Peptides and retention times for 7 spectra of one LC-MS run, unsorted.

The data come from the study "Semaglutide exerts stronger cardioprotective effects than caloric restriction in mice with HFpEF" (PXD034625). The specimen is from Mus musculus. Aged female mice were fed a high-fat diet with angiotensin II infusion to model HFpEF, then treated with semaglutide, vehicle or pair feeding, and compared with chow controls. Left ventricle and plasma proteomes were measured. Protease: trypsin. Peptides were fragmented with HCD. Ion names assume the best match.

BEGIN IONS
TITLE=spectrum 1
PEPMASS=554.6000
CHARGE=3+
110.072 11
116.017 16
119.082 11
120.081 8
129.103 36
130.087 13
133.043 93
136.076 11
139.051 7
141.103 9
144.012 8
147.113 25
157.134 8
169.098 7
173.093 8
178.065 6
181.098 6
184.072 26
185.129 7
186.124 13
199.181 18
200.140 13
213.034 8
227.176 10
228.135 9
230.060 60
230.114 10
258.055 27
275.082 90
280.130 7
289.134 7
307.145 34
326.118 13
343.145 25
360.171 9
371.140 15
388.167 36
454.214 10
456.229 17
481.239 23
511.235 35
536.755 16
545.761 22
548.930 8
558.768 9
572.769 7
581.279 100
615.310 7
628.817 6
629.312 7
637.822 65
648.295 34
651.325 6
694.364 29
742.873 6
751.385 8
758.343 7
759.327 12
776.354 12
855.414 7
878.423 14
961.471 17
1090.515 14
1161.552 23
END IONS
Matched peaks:
ion	m/z
y1	147.113
y2	307.145
y3	454.214
y4	511.235
y5	648.295
y6	776.354
y7	961.471
y7^2	481.239
y8	1090.515
y8^2	545.761
y9	1161.552
y9^2	581.279
y10^2	637.822
y11^2	694.364
y12^2	751.385
b2	275.082
b3	388.167
b12^2	758.343
y1-18	129.103
y1-17	130.087
y2-18	289.134
y6-17	759.327
y8-18^2	536.755
y9-17^2	572.769
y10-18^2	628.817
y10-17^2	629.312
y12-17^2	742.873
b2-17	258.055
b3-17	371.140
a1	133.043
a3	360.171
parent-17^3	548.930
internal LA-28	157.134
internal LA	185.129
internal LL-28	199.181
internal NL-28	200.140
internal LL	227.176
internal NL	228.135
imm. H	110.072
imm. F	120.081
ID: C(cam)NLLAEK(cam)QHGFC(cam)K (probable, 90%)
Retention time: 14.4 min

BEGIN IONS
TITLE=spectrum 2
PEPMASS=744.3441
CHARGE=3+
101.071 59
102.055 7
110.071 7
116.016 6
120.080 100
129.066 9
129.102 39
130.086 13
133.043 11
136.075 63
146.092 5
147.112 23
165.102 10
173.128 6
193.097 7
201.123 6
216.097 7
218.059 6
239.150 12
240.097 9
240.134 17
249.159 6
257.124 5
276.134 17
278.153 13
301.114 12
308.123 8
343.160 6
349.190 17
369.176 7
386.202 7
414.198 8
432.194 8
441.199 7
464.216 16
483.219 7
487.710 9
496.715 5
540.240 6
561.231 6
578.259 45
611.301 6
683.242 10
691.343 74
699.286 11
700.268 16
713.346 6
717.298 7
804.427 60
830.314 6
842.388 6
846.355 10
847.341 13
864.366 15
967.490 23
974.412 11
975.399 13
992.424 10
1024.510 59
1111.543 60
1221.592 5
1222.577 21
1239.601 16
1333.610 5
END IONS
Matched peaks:
ion	m/z
y1	147.112
y2	278.153
y3	349.190
y4	464.216
y5	578.259
y6	691.343
y7	804.427
y8	967.490
y9	1024.510
y10	1111.543
y11	1239.601
b3	386.202
b6	717.298
b7	864.366
b8	992.424
b8^2	496.715
y1-18	129.102
y1-17	130.086
y5-17	561.231
y11-18	1221.592
y11-17	1222.577
y11-18^2	611.301
b2-18	239.150
b2-17	240.134
b2-18^2	120.080
b3-17	369.176
b4-17	483.219
b5-17	540.240
b6-18	699.286
b6-17	700.268
b7-18	846.355
b7-17	847.341
b8-18	974.412
b8-17	975.399
b8-18^2	487.710
a1	101.071
internal QS	216.097
internal GC(cam)	218.059
internal QQ	257.124
internal FQ	276.134
internal ENG	301.114
internal SGY	308.123
internal LNN(deam)	343.160
internal LNN(deam)A	414.198
imm. E	102.055
imm. C(cam)	133.043
imm. Y	136.075
ID: QKENGC(cam)FQQSGYLLNN(deam)AMK (secure, 98%)
Retention time: 33.0 min

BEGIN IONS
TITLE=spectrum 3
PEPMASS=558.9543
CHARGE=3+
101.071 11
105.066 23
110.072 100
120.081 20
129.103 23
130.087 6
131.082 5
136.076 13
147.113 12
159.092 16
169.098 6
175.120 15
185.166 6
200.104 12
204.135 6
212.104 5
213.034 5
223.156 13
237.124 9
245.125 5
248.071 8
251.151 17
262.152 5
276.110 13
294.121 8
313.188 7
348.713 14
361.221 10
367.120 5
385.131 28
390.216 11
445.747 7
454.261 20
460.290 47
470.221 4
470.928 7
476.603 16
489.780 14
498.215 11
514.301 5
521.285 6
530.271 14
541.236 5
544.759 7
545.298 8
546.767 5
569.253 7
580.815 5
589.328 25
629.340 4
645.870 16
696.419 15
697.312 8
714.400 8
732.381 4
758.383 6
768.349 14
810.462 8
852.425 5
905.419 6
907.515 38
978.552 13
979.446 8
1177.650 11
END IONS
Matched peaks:
ion	m/z
y1	175.120
y2	262.152
y3	361.221
y4	460.290
y6	696.419
y6^2	348.713
y7	810.462
y8	907.515
y8^2	454.261
y9	978.552
y9^2	489.780
y11	1177.650
y11^2	589.328
y12^2	645.870
y13^2	714.400
y13^3	476.603
b2	248.071
b3	385.131
b4	498.215
b5	569.253
b6	697.312
b7	768.349
b9	979.446
y2-17	245.125
y8-17^2	445.747
y10-17^2	545.298
y11-17^2	580.815
b3-18	367.120
a4	470.221
internal AP	169.098
internal AQ	200.104
internal PN	212.104
internal HL-28	223.156
internal HL	251.151
internal LAQ	313.188
imm. Q	101.071
imm. H	110.072
ID: SC(cam)HLAQAPNHVVVSR (secure, 99%)
Retention time: 13.4 min

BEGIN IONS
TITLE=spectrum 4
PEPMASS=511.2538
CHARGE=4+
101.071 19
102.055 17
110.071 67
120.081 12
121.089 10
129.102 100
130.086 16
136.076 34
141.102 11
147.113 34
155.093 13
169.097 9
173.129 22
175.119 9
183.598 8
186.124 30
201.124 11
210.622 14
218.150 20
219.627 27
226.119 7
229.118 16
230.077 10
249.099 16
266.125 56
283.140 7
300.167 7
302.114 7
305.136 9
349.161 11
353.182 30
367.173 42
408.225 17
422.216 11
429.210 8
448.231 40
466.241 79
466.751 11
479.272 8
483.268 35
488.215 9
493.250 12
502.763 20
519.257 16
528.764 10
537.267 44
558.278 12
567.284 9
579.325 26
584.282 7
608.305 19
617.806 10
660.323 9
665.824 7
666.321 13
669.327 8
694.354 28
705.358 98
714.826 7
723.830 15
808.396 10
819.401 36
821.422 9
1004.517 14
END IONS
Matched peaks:
ion	m/z
y1	147.113
y2	218.150
y3	408.225
y4	537.267
y5	608.305
y6	705.358
y6^2	353.182
y7	819.401
y9	1004.517
y9^2	502.763
y10^2	567.284
y11^2	617.806
b2	266.125
b3	367.173
b4	466.241
b5	579.325
b6	694.354
b7	808.396
b12^2	669.327
y1-18	129.102
y1-17	130.086
y2-17	201.124
y4-18	519.257
y10-18^2	558.278
y12-18^2	665.824
y12-17^2	666.321
y13-17^2	723.830
b2-17	249.099
b3-18	349.161
b4-18	448.231
b12-18^2	660.323
internal PA-28	141.102
internal PA	169.097
internal GK	186.124
internal LD	229.118
internal DN	230.077
internal NPA	283.140
internal GKN	300.167
internal EGKN	429.210
internal PAEW(kyn)	488.215
imm. Q	101.071
imm. E	102.055
imm. H	110.071
ID: HQTVLDNTEGKNPAEW(kyn)AK (probable, 90%)
Retention time: 15.6 min

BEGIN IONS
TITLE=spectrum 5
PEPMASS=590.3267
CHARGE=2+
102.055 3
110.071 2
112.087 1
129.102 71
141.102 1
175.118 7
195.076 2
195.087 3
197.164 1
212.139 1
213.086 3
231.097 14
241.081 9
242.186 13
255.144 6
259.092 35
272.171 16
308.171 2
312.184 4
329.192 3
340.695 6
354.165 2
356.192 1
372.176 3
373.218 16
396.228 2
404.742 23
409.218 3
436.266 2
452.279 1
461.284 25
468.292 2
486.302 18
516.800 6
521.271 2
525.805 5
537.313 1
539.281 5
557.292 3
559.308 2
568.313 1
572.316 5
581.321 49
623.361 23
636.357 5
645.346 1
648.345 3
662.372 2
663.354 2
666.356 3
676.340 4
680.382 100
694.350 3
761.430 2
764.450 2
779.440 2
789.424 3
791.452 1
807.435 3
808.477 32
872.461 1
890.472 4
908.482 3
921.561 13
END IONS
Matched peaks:
ion	m/z
y1	175.118
y2	272.171
y3	373.218
y4	486.302
y5	623.361
y5^2	312.184
y6	680.382
y6^2	340.695
y7	808.477
y7^2	404.742
y8	921.561
y8^2	461.284
y9^2	525.805
b2	259.092
b3	372.176
b5	557.292
b6	694.350
b7	807.435
b8	908.482
y2-17	255.144
y3-17	356.192
y4-18	468.292
y6-18	662.372
y6-17	663.354
y7-17	791.452
y7-17^2	396.228
y8-18^2	452.279
y9-18^2	516.800
b2-18	241.081
b3-18	354.165
b5-18	539.281
b6-18	676.340
b7-18	789.424
b8-18	890.472
a1	102.055
a2	231.097
a6	666.356
a7	779.440
parent-18^2	581.321
internal GH	195.087
internal LK	242.186
internal GHL	308.171
internal GHLT	409.218
internal LKGH	436.266
imm. H	110.071
imm. R-17	112.087
ID: EELKGHLTPR (secure, 99%)
Retention time: 16.6 min

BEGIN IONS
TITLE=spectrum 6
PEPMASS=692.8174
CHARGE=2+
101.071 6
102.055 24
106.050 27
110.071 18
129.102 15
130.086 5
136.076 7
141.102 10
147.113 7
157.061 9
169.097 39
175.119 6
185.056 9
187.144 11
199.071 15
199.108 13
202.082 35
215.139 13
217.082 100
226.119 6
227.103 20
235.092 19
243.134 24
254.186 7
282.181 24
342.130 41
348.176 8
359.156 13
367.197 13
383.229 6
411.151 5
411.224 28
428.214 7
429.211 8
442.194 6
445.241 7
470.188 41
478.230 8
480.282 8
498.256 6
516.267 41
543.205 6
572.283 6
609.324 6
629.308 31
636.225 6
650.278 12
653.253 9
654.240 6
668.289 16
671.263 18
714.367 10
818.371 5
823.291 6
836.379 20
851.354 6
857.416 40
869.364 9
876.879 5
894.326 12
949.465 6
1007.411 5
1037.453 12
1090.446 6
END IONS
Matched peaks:
ion	m/z
y1	106.050
y2	235.092
y3	348.176
y5	516.267
y7	714.367
b2	202.082
b5	543.205
b6	671.263
b8	869.364
b10	1037.453
y2-18	217.082
y5-18	498.256
b2-17	185.056
b4-17	411.151
b6-18	653.253
b6-17	654.240
b8-18	851.354
internal PAI	282.181
internal PED	342.130
internal PTPA	367.197
internal TPAI	383.229
internal PAIE	411.224
internal DQPT	442.194
internal PEDQ	470.188
internal PTPAI	480.282
internal PTPAIE	609.324
internal PEDQPT	668.289
imm. Q	101.071
imm. E	102.055
ID: SNPEDQPTPAIES (secure, 99%)
Retention time: 24.4 min

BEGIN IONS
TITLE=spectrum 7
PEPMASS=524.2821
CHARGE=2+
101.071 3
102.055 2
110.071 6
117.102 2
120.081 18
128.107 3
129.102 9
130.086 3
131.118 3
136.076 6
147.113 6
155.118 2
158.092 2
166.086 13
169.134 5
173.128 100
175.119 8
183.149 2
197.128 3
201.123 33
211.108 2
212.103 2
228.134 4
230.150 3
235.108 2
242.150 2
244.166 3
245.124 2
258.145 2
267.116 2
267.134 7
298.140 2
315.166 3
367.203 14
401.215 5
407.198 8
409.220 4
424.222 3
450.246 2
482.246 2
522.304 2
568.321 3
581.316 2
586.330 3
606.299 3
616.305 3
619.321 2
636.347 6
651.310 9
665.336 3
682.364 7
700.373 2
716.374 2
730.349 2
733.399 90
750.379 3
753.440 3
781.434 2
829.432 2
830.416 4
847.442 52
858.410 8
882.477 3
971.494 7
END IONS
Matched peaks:
ion	m/z
y1	166.086
y2	267.134
y4	522.304
y5	636.347
y6	733.399
y6^2	367.203
y7	847.442
y7^2	424.222
b2	201.123
b3	315.166
b6	682.364
b7	781.434
b8	882.477
y5-17	619.321
y6-17	716.374
y7-18	829.432
y7-17	830.416
b3-17	298.140
b6-17	665.336
a2	173.128
a7	753.440
internal NP	212.103
internal LN	228.134
internal NPNR	482.246
internal PNRVT	568.321
imm. F	120.081
ID: SLNPNRVTF (secure, 99%)
Retention time: 28.4 min